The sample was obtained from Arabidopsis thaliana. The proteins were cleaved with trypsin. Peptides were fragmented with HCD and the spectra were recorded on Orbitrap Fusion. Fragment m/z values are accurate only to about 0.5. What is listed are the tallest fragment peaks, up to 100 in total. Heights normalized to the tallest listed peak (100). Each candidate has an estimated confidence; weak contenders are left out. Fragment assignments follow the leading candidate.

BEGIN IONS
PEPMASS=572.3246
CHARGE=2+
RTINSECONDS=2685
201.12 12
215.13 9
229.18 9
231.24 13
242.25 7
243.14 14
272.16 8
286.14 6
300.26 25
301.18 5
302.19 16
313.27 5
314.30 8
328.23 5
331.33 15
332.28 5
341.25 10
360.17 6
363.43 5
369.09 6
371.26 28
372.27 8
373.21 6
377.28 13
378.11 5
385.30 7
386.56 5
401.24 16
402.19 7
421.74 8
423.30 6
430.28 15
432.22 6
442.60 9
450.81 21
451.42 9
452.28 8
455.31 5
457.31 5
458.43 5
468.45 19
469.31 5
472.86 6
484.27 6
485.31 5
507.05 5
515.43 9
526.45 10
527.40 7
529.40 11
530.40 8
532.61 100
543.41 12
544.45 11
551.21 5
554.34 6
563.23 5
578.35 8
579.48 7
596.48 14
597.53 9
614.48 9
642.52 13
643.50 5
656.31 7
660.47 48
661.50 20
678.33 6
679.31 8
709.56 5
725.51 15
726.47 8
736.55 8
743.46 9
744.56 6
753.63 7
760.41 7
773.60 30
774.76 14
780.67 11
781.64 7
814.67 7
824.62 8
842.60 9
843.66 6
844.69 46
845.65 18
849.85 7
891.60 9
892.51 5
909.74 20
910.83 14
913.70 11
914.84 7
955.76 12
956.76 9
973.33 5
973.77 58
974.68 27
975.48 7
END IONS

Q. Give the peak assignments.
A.
231.24	y2
300.26	b3
371.26	b4
372.27	b4+i
532.61	y5
660.47	y6
661.50	y6+i
709.56	b7
773.60	y7
774.76	y7+i
844.69	y8
845.65	y8+i
913.70	b9
914.84	b9+i
973.77	y9
974.68	y9+i

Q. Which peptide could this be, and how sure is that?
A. AVEAIKPGM[Oxidation]VL, 0.98

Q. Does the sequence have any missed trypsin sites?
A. It has none.

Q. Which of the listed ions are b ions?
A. b3, b4, b7 and b9.

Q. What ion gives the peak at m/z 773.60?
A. The peak at m/z 773.60 is assigned to y7, which represents the last 7 residues (IKPGMVL), charge 1+.